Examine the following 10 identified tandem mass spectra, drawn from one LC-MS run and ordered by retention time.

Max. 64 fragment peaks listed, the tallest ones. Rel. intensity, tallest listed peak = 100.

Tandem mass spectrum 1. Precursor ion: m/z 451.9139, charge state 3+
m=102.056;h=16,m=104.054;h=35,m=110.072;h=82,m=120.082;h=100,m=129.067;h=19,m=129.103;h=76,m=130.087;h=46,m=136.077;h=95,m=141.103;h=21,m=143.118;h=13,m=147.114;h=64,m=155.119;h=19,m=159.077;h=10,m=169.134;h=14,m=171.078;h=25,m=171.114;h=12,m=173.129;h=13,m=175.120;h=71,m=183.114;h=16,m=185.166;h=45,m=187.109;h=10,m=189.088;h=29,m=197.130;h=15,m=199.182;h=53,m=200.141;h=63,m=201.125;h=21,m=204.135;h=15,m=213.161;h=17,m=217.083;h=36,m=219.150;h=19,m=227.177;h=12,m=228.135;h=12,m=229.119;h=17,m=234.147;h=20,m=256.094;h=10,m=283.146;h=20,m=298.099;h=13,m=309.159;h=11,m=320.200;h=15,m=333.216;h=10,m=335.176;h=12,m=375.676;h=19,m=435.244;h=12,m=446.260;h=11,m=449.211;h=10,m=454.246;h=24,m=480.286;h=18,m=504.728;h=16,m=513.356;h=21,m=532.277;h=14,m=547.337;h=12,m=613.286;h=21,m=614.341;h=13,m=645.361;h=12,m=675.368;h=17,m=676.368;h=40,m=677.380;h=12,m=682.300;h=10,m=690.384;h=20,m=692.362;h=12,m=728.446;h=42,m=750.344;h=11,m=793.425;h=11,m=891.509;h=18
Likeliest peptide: TDVFYGGTPIKR 0.90
Precursor error: +8.1 ppm; Precursor neutral mass: 1352.720 Da
Interpreted peaks: 120.082 immonium F; 136.077 immonium Y; 175.120 y(1); 189.088 a(2); 200.141 y(3)-NH3^2; 217.083 b(2); 446.260 y(8)^2; 513.356 y(4); 728.446 y(7); 891.509 y(8)

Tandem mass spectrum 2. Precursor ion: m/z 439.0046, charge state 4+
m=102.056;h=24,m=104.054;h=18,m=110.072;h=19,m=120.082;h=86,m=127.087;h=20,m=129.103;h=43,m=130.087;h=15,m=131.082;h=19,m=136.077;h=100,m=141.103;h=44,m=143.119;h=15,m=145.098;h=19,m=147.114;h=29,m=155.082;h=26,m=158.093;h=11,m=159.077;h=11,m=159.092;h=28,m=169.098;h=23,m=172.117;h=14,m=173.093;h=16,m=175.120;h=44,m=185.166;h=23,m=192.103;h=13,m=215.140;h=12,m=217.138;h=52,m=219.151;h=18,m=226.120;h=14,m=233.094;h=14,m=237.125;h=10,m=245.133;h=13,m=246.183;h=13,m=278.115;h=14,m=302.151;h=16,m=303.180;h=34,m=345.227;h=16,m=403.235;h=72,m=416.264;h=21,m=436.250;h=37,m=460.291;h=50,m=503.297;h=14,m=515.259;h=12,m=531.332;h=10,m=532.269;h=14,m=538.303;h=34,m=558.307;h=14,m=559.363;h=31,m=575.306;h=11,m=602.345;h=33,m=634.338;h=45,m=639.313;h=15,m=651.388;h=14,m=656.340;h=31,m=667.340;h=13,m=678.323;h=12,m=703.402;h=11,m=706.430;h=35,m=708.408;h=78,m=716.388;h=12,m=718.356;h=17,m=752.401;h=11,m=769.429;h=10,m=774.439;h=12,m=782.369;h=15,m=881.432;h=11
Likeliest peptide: QRLEEILPAKAEEVK 0.90
Precursor error: +6.3 ppm; Precursor neutral mass: 1751.989 Da
Interpreted peaks: 102.056 immonium E; 129.103 y(1)-H2O; 130.087 y(1)-NH3; 147.114 y(1); 246.183 y(2); 436.250 y(8)^2; 575.306 y(5); 639.313 b(5)-NH3; 656.340 b(5); 703.402 y(6); 752.401 b(6)-NH3; 769.429 b(6); 774.439 y(7)
Likely co-fragmented peptide: APGLSYLR/2 at m/z 438.75, with 169.098 b(2); 175.120 y(1); 226.120 b(3); 538.303 y(4); 651.388 y(5); 708.408 y(6)

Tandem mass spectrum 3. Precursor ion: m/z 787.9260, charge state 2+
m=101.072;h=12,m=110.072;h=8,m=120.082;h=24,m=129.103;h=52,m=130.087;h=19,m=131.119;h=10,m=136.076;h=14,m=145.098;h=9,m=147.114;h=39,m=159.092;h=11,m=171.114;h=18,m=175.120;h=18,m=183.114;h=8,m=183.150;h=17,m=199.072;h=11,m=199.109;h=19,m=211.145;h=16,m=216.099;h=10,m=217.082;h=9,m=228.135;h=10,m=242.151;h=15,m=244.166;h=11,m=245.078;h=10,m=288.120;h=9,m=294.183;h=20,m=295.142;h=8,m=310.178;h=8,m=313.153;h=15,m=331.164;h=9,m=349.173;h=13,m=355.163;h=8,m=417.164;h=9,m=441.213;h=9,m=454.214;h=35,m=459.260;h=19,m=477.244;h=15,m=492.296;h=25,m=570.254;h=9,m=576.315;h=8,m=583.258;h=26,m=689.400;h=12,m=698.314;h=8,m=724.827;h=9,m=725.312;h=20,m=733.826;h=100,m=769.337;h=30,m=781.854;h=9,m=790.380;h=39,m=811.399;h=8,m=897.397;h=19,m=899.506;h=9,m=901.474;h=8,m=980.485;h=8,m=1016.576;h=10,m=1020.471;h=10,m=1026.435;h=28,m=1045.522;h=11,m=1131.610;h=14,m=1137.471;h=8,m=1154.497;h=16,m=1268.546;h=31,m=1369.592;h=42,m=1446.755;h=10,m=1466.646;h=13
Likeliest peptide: KSDIDDIVLVGGSTR 0.90
Precursor error: +4.0 ppm; Precursor neutral mass: 1573.837 Da
Interpreted peaks: 175.120 y(1); 199.109 b(2)-NH3; 313.153 b(3)-H2O; 331.164 b(3); 477.244 y(5); 576.315 y(6); 689.400 y(7); 1016.576 y(10); 1131.610 y(11); 1446.755 y(14)

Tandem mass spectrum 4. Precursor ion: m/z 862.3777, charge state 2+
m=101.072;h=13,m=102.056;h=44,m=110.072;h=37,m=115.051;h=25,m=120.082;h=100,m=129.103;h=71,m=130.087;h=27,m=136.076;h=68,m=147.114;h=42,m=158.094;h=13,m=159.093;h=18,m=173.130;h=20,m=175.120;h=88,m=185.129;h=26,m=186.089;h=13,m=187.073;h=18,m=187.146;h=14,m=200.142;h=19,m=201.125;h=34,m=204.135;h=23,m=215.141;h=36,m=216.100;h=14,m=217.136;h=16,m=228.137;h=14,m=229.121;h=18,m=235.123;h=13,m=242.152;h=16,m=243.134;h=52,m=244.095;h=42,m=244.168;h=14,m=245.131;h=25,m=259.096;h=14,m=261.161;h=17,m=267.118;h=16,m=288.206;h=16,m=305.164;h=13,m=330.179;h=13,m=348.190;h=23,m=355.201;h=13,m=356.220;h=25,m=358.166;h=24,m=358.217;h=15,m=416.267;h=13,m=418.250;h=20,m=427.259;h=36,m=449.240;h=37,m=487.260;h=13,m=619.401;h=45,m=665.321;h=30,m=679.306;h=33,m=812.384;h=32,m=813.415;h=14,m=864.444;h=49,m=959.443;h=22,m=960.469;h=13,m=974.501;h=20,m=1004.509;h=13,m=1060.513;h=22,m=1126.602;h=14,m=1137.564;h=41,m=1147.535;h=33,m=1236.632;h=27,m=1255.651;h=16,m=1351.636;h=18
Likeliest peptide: GGEEGFSTFFSETGSGK 0.99
Precursor error: +2.1 ppm; Precursor neutral mass: 1722.741 Da
Interpreted peaks: 102.056 immonium E; 115.051 b(2); 120.082 immonium F; 129.103 y(1)-H2O; 130.087 y(1)-NH3; 147.114 y(1); 204.135 y(2); 216.100 a(3); 244.095 b(3); 330.179 y(4)-H2O; 348.190 y(4); 449.240 y(5); 665.321 y(7); 812.384 y(8); 959.443 y(9); 1060.513 y(10); 1147.535 y(11); 1351.636 y(13)

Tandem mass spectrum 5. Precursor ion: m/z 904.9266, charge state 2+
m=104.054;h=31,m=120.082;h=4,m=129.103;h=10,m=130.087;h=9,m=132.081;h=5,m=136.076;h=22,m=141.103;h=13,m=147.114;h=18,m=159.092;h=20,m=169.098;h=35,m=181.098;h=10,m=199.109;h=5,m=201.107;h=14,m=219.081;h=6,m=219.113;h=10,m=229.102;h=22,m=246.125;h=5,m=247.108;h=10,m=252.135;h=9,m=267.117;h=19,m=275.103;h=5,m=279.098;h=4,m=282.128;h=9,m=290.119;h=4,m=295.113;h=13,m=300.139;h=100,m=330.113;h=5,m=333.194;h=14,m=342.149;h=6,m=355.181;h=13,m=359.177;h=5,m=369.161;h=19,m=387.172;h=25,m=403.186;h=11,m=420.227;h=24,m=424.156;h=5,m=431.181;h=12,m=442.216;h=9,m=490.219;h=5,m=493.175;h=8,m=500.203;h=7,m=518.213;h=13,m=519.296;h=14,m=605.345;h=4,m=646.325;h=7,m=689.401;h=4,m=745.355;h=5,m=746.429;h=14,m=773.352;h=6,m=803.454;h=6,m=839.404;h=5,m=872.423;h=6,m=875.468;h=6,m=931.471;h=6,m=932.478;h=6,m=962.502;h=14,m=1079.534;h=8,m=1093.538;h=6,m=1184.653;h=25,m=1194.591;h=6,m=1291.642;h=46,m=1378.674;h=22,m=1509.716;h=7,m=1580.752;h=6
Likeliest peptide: MPAMSPTMSEGGIVSWK 0.99
Precursor error: +4.4 ppm; Precursor neutral mass: 1807.839 Da
Interpreted peaks: 104.054 immonium M; 129.103 y(1)-H2O; 130.087 y(1)-NH3; 141.103 int. PA-CO; 147.114 y(1); 159.092 immonium W; 169.098 int. PA; 181.098 int. PT-H2O; 199.109 int. PT; 201.107 a(2); 219.081 int. MS; 229.102 b(2); 282.128 b(3)-H2O; 290.119 int. AMS; 300.139 b(3); 333.194 y(2); 387.172 int. PAMS; 403.186 a(4); 420.227 y(3); 431.181 b(4); 490.219 a(5); 500.203 b(5)-H2O; 518.213 b(5); 519.296 y(4); 646.325 y(12)^2; 689.401 y(6); 746.429 y(7); 839.404 y(16)^2; 875.468 y(8); 962.502 y(9); 1093.538 y(10); 1194.591 y(11); 1291.642 y(12); 1378.674 y(13); 1509.716 y(14); 1580.752 y(15)

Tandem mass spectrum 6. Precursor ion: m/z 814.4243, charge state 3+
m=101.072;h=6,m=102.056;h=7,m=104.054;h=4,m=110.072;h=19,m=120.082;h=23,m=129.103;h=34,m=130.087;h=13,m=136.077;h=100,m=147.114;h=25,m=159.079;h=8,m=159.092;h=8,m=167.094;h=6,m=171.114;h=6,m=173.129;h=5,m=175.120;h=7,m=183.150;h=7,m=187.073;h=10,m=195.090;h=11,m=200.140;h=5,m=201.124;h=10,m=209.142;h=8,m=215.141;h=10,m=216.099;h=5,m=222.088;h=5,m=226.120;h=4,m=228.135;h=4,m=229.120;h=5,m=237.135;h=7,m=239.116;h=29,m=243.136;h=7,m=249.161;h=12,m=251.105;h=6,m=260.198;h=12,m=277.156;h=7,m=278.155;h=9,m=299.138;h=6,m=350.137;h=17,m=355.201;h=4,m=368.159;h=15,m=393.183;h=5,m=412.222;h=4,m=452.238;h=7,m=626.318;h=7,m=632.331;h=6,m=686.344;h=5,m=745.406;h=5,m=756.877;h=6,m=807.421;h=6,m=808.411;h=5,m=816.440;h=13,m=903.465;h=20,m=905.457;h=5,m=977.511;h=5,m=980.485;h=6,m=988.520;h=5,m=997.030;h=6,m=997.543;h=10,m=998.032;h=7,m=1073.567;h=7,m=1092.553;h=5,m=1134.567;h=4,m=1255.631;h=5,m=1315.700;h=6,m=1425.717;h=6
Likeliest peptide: DAYVYQRPVYIGLPSNLVDMK 0.99
Precursor error: +2.0 ppm; Precursor neutral mass: 2440.251 Da
Interpreted peaks: 101.072 immonium Q; 104.054 immonium M; 129.103 y(1)-H2O; 130.087 y(1)-NH3; 136.077 immonium Y; 147.114 y(1); 159.079 a(2); 187.073 b(2); 278.155 y(2); 299.138 int. PSN; 350.137 b(3); 355.201 int. GLPS; 393.183 y(3); 412.222 int. LPSN; 452.238 y(8)^2; 626.318 int. PSNLVD; 903.465 y(8); 988.520 y(17)-NH3^2; 997.030 y(17)^2; 1073.567 y(10); 1092.553 b(9); 1425.717 b(12)

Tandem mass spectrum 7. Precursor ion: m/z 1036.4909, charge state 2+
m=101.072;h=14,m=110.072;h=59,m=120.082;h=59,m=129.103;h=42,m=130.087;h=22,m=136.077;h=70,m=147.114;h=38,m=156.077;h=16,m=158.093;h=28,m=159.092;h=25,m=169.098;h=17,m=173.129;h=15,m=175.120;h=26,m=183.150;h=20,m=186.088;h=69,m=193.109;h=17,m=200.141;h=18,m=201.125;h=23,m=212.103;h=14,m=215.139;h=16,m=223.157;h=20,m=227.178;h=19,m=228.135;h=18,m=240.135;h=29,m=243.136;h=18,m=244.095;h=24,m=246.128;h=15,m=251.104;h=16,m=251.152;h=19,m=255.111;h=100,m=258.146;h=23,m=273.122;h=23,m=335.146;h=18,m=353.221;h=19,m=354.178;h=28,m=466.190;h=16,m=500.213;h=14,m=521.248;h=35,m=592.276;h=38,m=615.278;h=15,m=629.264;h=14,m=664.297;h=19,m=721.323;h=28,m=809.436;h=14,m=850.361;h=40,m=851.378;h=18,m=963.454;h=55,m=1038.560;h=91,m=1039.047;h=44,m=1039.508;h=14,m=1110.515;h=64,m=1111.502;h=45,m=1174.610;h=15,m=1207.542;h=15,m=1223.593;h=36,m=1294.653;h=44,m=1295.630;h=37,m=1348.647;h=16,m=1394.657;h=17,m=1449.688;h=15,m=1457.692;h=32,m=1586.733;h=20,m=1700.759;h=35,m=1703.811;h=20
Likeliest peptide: NASVNEYALFIEEAGGMEK 0.99
Precursor error: +5.0 ppm; Precursor neutral mass: 2070.967 Da
Interpreted peaks: 120.082 immonium F; 129.103 y(1)-H2O; 130.087 y(1)-NH3; 136.077 immonium Y; 147.114 y(1); 158.093 a(2); 186.088 b(2); 215.139 int. IE-CO; 243.136 int. IE; 244.095 int. NE; 255.111 b(3)-H2O; 258.146 y(2)-H2O; 273.122 b(3); 354.178 b(4)-H2O; 521.248 y(5); 592.276 y(6); 615.278 b(6); 721.323 y(7); 850.361 y(8); 963.454 y(9); 1110.515 y(10); 1223.593 y(11); 1294.653 y(12); 1457.692 y(13); 1586.733 y(14); 1700.759 y(15)

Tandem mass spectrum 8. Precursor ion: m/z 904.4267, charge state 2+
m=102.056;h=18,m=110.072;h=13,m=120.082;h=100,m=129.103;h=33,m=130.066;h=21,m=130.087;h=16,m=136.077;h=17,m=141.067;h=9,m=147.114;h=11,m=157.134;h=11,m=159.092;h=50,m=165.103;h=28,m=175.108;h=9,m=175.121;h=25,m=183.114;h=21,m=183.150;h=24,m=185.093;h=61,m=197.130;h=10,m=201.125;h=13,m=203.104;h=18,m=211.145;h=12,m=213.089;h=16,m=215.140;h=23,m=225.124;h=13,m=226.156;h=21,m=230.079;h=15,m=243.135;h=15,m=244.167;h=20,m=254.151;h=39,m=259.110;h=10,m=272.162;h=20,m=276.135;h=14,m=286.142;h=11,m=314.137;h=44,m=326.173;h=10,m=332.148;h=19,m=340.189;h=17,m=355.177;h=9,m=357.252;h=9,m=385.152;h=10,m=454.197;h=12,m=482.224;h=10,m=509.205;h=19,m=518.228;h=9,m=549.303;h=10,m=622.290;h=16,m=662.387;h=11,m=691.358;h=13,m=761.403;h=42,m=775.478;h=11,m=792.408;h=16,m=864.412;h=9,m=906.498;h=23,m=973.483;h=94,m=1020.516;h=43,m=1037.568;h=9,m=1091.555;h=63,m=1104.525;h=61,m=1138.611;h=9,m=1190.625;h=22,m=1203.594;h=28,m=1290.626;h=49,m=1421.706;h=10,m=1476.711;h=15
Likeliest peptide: TTEWSVMPDLYFYR 0.99
Precursor error: +5.6 ppm; Precursor neutral mass: 1806.839 Da
Interpreted peaks: 102.056 immonium E; 120.082 immonium F; 136.077 immonium Y; 159.092 immonium W; 175.108 a(2); 175.121 y(1); 185.093 b(2)-H2O; 203.104 b(2); 213.089 int. PD; 314.137 b(3)-H2O; 326.173 int. PDL; 332.148 b(3); 518.228 b(4); 761.403 y(5); 973.483 y(7); 1104.525 y(8); 1203.594 y(9); 1290.626 y(10); 1476.711 y(11)
Likely co-fragmented peptide: ELGDGFVADLTSAGMGLR/2 at m/z 904.95, with 243.135 b(2); 691.358 y(7); 792.408 y(8); 1020.516 y(10); 1091.555 y(11); 1190.625 y(12)

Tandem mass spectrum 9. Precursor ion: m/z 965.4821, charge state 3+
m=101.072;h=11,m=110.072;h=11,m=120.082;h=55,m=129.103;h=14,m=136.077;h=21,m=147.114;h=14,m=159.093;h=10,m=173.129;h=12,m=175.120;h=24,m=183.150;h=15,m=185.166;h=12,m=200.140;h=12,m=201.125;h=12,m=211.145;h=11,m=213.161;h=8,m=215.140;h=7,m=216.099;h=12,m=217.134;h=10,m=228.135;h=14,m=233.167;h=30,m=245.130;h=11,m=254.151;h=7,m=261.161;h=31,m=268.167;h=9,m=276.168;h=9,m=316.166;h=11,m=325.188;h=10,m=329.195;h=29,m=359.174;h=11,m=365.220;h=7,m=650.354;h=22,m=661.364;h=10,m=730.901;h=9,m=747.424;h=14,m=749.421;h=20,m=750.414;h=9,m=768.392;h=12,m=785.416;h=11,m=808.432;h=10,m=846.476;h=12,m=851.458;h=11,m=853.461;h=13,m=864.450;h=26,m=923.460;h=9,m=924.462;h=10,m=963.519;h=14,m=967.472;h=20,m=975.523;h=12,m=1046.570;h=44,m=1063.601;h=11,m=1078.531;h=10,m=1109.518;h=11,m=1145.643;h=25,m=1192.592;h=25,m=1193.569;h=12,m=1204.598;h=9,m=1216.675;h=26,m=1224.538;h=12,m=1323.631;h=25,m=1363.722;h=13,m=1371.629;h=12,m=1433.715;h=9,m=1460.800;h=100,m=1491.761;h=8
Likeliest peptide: VLSANTQAPFNIESVMNDVDVSSSLTR 0.90
Precursor error: +4.0 ppm; Precursor neutral mass: 2893.424 Da
Interpreted peaks: 101.072 immonium Q; 120.082 immonium F; 175.120 y(1); 185.166 a(2); 213.161 b(2); 276.168 y(2); 316.166 int. APF; 359.174 int. PFN; 650.354 y(6); 749.421 y(7); 768.392 b(8)-NH3; 785.416 b(8); 864.450 y(8); 924.462 y(17)-H2O^2; 963.519 y(9); 1078.531 y(10); 1192.592 y(11); 1323.631 y(12)

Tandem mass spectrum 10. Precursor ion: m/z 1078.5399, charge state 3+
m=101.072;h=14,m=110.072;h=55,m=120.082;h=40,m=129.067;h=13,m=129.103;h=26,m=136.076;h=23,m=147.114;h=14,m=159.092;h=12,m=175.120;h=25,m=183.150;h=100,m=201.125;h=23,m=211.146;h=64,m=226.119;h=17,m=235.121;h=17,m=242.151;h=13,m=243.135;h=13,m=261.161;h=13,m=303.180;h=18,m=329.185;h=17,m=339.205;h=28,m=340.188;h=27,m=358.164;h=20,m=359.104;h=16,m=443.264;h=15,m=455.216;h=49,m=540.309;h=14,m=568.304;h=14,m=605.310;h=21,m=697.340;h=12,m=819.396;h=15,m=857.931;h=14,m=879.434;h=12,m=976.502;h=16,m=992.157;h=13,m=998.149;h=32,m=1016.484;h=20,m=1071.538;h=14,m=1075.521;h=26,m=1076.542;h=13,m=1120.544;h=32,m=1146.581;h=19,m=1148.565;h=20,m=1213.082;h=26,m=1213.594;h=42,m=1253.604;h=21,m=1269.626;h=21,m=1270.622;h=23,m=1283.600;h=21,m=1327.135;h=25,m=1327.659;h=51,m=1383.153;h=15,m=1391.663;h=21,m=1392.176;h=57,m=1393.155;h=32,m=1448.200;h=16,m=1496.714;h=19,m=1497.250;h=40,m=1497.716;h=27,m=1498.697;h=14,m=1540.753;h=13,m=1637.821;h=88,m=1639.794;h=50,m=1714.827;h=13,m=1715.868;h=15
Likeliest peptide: AGLPLEDLEFVQFHPSGIYGSGC[Carbamidomethyl]LITEGAR 0.99
Precursor error: +3.6 ppm; Precursor neutral mass: 3232.598 Da
Interpreted peaks: 101.072 a(2); 110.072 immonium H; 120.082 immonium F; 129.067 b(2); 136.076 immonium Y; 175.120 y(1); 242.151 b(3); 303.180 y(3); 339.205 b(4); 340.188 int. PLE; 358.164 int. LED; 455.216 int. PLED; 697.340 int. PLEDLE; 819.396 y(16)^2; 879.434 y(17)-NH3^2; 976.502 y(9); 1016.484 y(19)-H2O^2; 1120.544 y(11); 1148.565 y(21)^2; 1213.082 y(22)^2; 1213.594 y(22)^2 M+1; 1269.626 y(23)^2; 1283.600 y(12); 1327.135 y(24)^2; 1383.153 y(25)-NH3^2; 1391.663 y(25)^2; 1392.176 y(25)^2 M+1; 1393.155 b(26)-NH3^2; 1448.200 y(26)^2; 1496.714 y(27)^2; 1540.753 y(15); 1637.821 y(16)

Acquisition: Species: Candida albicans. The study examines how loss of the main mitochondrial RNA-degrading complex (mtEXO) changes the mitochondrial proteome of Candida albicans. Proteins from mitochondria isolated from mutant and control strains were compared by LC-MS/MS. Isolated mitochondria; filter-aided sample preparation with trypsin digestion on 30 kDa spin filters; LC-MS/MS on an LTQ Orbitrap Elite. Sample conditions: material: isolated mitochondria; extract: FASP trypsin digest. Cleaved with trypsin. The fragmentation method was HCD, and the measurements were made on LTQ Orbitrap Elite.